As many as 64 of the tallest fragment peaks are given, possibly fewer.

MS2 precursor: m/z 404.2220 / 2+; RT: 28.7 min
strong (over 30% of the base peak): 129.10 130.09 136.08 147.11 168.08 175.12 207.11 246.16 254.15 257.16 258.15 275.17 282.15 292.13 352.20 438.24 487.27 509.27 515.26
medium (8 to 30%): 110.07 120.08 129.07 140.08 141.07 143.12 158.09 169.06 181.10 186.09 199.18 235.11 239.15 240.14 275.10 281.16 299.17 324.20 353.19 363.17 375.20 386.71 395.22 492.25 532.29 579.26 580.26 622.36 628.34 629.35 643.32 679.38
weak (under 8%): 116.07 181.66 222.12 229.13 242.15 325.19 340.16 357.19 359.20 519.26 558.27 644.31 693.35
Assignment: QGIAYQK (99%)
Mods: none | Formula: C36H58N10O11 | Monoisotopic mass: 806.4287 Da | Error: +1.0 ppm | Explained intensity: 67% | Bond coverage: 6 of 6 | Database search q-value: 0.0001 | Species: Mycobacterium tuberculosis | Order not shown by the fragments: none
Peak assignments: 147.11 -> y1; 275.17 -> y2; 438.24 -> y3; 509.27 -> y4; 622.36 -> y5; 679.38 -> y6; 186.09 -> b2; 299.17 -> b3; 129.10 -> y1-H2O; 130.09 -> y1-NH3; 257.16 -> y2-H2O; 258.15 -> y2-NH3; 492.25 -> y4-NH3; 168.08 -> b2-H2O; 169.06 -> b2-NH3; 281.16 -> b3-H2O; 282.15 -> b3-NH3; 352.20 -> b4-H2O; 515.26 -> b5-H2O; 643.32 -> b6-H2O; 644.31 -> b6-NH3; 158.09 -> a2; 395.22 -> precursor-H2O 2+; 207.11 -> int AY-CO; 235.11 -> int AY; 242.15 -> int GIA; 292.13 -> int YQ; 363.17 -> int AYQ; 136.08 -> immonium Y

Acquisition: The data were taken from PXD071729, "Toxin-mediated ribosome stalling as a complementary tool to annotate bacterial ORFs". Taxonomy: Mycobacterium tuberculosis H37Rv. The digesting enzyme was trypsin. The experiment used Orbitrap Eclipse as its mass spectrometer.